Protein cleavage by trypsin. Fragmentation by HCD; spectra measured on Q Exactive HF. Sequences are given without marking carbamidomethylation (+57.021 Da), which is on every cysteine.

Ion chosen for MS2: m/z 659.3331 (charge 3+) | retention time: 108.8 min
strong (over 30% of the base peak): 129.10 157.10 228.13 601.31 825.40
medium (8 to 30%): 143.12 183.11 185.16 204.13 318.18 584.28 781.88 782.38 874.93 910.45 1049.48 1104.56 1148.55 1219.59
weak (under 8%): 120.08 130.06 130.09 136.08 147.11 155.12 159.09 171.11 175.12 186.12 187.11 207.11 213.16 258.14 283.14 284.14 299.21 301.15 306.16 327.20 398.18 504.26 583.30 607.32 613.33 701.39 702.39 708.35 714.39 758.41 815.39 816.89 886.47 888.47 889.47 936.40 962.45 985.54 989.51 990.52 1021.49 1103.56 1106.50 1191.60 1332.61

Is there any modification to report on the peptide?
Nope.

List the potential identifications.
GVAVSFSDDREVLPWNGK (confident)

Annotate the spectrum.
ion	m/z
y_1	147.11
y_2	204.13
y_3	318.18
y_4	504.26
y_5	601.31
y_6	714.39
y_10^2	607.32
y_12^2	708.35
y_13^2	781.88
y_14^2	825.40
y_15^2	874.93
y_16^2	910.45
b_2	157.10
b_3	228.13
b_4	327.20
y_1-17	130.09
y_2-18	186.12
y_2-17	187.11
y_3-17	301.15
y_5-17	584.28
y_14-17^2	816.89
a_2	129.10
a_4	299.21
VA-28 internal	143.12
VA internal	171.11
VL-28 internal	185.16
VL internal	213.16
AVS internal	258.14
PW internal	284.14
PWN internal	398.18
F immonium	120.08
W immonium	159.09
y_13^2+i	782.38

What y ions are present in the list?
y1, y2, y3, y4, y5, y6, y10, y12, y13, y14, y15 and y16.

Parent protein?
Rubisco accumulation factor 1.1, chloroplastic (RAF1.1, Q9LKR8, Arabidopsis thaliana), residues 344 to 361.

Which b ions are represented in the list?
b2, b3 and b4.

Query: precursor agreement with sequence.
We calculate m/z 659.3339, so the error is -1.2 ppm.